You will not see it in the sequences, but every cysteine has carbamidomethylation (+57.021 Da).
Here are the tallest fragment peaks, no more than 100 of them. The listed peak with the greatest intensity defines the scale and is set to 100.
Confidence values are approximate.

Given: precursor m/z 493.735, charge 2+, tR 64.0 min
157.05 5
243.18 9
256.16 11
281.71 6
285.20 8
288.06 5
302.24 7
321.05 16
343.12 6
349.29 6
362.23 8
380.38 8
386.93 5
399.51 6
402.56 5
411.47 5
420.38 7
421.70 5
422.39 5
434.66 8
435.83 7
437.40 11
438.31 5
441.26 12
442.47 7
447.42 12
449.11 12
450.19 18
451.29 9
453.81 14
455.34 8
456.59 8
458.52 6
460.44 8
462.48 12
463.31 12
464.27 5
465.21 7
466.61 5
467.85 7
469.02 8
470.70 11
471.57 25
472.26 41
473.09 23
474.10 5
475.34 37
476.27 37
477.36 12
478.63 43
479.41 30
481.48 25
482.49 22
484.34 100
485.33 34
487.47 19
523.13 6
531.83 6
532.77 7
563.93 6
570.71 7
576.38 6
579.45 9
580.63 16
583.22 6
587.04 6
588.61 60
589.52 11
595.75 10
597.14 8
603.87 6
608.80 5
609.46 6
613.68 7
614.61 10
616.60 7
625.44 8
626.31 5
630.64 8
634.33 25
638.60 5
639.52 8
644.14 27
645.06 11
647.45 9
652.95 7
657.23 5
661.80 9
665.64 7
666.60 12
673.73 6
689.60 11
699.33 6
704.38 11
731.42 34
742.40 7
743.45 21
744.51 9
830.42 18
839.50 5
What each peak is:
ion	m/z
y3	321.05
y5	644.14
y6	731.42
y7	830.42
b1	157.05
b2	256.16
b3	343.12
parent-H2O^2	484.34
y5 M+1	645.06
Interpretation: (+43.01)-LVSYCSSK (good)
Modifications: carbamylation on the N-terminus | Formula: C41H67N11O15S | Backbone bonds with an ion: 4 of 7 | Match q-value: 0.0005 | Protein match: Fructose-1,6-bisphosphatase class 3 (fbp, Q45597) | Measured neutral mass: 985.455 Da

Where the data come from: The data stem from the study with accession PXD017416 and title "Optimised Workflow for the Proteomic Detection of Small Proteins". Origin (species): Bacillus subtilis subsp. subtilis str. 168. Recorded for this sample: strain: 168 trp+; material: cells; extract: Lys-C digest; method: LTQ Orbitrap Elite, CID. Method used for fragmentation: CID. Fragments were measured at unit resolution, so match them within 0.5 m/z.